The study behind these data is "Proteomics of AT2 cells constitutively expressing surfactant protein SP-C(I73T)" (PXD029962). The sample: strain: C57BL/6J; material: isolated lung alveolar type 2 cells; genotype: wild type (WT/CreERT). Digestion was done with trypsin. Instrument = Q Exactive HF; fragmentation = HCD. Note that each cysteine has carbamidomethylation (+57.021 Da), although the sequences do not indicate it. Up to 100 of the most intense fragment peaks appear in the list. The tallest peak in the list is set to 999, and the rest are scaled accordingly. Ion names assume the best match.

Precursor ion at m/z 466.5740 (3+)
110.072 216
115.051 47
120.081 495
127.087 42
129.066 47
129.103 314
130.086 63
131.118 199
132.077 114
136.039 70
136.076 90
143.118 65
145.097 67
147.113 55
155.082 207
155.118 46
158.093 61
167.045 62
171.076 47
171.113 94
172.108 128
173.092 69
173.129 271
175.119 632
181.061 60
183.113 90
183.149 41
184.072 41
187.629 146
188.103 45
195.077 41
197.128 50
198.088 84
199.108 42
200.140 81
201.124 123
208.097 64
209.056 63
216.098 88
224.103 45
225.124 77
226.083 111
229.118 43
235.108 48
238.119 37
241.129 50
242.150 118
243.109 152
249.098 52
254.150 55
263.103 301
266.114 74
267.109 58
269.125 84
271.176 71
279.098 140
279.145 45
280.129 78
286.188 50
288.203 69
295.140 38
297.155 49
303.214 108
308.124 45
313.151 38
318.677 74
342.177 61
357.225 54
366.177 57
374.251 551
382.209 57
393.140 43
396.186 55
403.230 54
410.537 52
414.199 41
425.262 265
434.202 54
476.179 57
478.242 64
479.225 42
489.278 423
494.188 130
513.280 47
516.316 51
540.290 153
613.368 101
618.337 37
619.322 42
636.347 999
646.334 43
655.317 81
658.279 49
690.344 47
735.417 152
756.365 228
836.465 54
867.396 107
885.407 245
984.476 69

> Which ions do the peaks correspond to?
  175.12 y1+
  288.20 y2+
  425.26 y3+
  540.29 y4+
  655.32 y5+
  756.37 y6+
  885.41 y7+
  984.48 y8+
  242.15 b2+
  158.09 y1-NH3+
  271.18 y2-NH3+
  867.40 y7-H2O+
  434.20 y7-H2O++
  225.12 b2-NH3+
  366.18 internal-DHI
  110.07 immonium H

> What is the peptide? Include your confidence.
LQATVETDDHIR
Match confidence: near certain
Also possible: none in contention

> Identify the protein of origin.
Lipopolysaccharide-responsive and beige-like anchor protein (Lrba, Q9ESE1), residues 2765 to 2776.